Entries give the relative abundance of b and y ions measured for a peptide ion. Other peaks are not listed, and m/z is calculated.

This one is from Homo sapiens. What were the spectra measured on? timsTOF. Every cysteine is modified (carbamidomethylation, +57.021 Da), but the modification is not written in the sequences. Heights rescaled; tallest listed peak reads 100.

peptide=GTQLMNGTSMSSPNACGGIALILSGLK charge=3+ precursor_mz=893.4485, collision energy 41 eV
287.135 | 98 b3; 317.218 | 28 y3
400.219 | 26 b4; 404.250 | 19 y4
517.334 | 33 y5; 531.260 | 16 b5
601.352 | 30 y12^2; 630.419 | 42 y6
636.871 | 52 y13^2; 645.302 | 22 b6
742.419 | 48 y15^2; 743.503 | 53 y7
785.935 | 53 y16^2; 803.372 | 18 b8
814.540 | 100 y8; 890.404 | 35 b9
894.971 | 20 y18^2; 927.624 | 30 y9
984.645 | 22 y10; 1021.444 | 11 b10
1041.667 | 17 y11; 1074.543 | 13 y22^2
1108.476 | 18 b11; 1140.063 | 16 y23^2
1195.508 | 21 b12; 1201.697 | 36 y12
1292.561 | 17 b13; 1386.777 | 23 y14
1406.604 | 21 b14

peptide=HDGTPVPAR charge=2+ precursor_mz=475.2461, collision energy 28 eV
253.093 | 38 b2; 310.115 | 68 b3
343.209 | 58 y3; 411.162 | 96 b4
539.330 | 100 y5; 607.283 | 39 b6
640.378 | 33 y6; 697.399 | 46 y7
775.373 | 21 b8; 812.426 | 72 y8

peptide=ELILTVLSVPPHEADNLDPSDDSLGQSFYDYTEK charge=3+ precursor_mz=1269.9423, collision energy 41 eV
669.418 | 100 b6; 926.400 | 75 y16^2
968.603 | 51 b9; 1052.457 | 35 y8
1186.087 | 51 b22^2; 1237.537 | 34 y10
1378.685 | 92 b26^2; 1420.612 | 35 y25^2
1437.653 | 29 y12; 1570.204 | 56 y28^2

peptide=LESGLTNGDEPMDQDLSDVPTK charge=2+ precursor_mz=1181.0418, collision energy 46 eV
345.213 | 70 y3; 444.282 | 40 y4
500.271 | 68 b5; 601.319 | 50 b6
646.341 | 72 y6; 715.362 | 62 b7
1002.510 | 35 y9; 1016.453 | 50 b10
1113.506 | 100 b11; 1117.537 | 52 y10
1359.573 | 38 b13

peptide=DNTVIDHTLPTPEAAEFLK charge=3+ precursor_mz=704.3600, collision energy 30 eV
407.265 | 34 y3; 430.193 | 52 b4
448.709 | 58 b8^2; 452.742 | 26 y8^2
505.251 | 68 b9^2; 536.308 | 56 y4
551.793 | 62 y10^2; 607.345 | 34 y5
608.335 | 27 y11^2; 652.828 | 78 b12^2
678.382 | 59 y6; 784.901 | 44 y14^2
795.363 | 28 b7; 807.425 | 22 y7
841.443 | 60 y15^2; 890.978 | 100 y16^2
896.411 | 58 b8; 904.477 | 59 y8
1005.525 | 29 y9; 1009.495 | 34 b9
1102.578 | 47 y10; 1207.595 | 44 b11

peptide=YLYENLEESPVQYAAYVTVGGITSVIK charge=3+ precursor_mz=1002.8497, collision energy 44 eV
260.197 | 95 y2; 547.345 | 55 y5
569.261 | 41 b4; 683.304 | 45 b5
717.451 | 36 y7; 771.432 | 50 y15^2
774.472 | 100 y8; 796.388 | 66 b6
873.540 | 64 y9; 974.588 | 27 y10
1073.656 | 50 y11

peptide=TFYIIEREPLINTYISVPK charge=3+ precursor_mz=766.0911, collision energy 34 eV
244.166 | 52 y2; 249.123 | 32 b2
343.234 | 27 y3; 412.187 | 78 b3
430.266 | 33 y4; 461.256 | 41 y8^2
517.798 | 48 y9^2; 525.271 | 40 b4
526.774 | 66 b8^2; 543.350 | 24 y5
575.301 | 39 b9^2; 622.866 | 49 y11^2
631.843 | 61 b10^2; 638.355 | 23 b5
688.385 | 40 b11^2; 706.413 | 49 y6
745.406 | 81 b12^2; 765.438 | 31 y13^2
767.397 | 61 b6; 795.930 | 41 b13^2
807.461 | 35 y7; 829.959 | 65 y14^2
886.501 | 54 y15^2; 921.504 | 44 y8
923.499 | 19 b7; 943.043 | 83 y16^2
1024.575 | 100 y17^2; 1034.588 | 27 y9
1052.541 | 25 b8; 1098.109 | 32 y18^2
1147.672 | 12 y10; 1262.678 | 20 b10
1375.762 | 11 b11

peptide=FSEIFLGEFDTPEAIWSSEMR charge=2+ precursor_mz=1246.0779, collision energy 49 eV
477.234 | 77 b4; 522.234 | 80 y4
609.266 | 100 y5; 624.303 | 26 b5
737.387 | 43 b6; 794.408 | 37 b7
795.345 | 43 y6; 908.429 | 43 y7
923.451 | 93 b8; 979.467 | 79 y8
1070.519 | 25 b9; 1185.546 | 58 b10
1205.562 | 48 y10; 1286.594 | 49 b11
1306.610 | 49 y11; 1421.637 | 48 y12
1568.705 | 31 y13; 1583.726 | 35 b14

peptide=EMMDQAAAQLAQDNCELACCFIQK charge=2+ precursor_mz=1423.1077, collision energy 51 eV
535.324 | 64 y4; 635.216 | 100 b5
695.354 | 80 y5; 706.253 | 82 b6
777.291 | 99 b7; 855.385 | 51 y6
926.422 | 80 y7; 1039.506 | 99 y8
1089.470 | 66 b10; 1160.507 | 97 b11

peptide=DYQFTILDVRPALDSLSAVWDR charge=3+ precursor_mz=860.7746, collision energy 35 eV
279.098 | 32 b2; 407.156 | 60 b3
476.225 | 38 y3; 554.225 | 61 b4
575.294 | 58 y4; 626.322 | 51 b10^2
646.331 | 30 y5; 655.272 | 53 b5
665.344 | 31 y12^2; 733.363 | 46 y6
743.394 | 54 y13^2; 768.356 | 45 b6
792.928 | 71 y14^2; 850.442 | 63 y15^2
867.938 | 56 b15^2; 881.440 | 42 b7
906.984 | 100 y16^2; 933.479 | 31 y8
963.526 | 43 y17^2; 996.467 | 21 b8
1014.050 | 77 y18^2; 1048.506 | 29 y9
1087.584 | 54 y19^2; 1095.536 | 44 b9
1151.613 | 61 y20^2; 1329.680 | 30 y12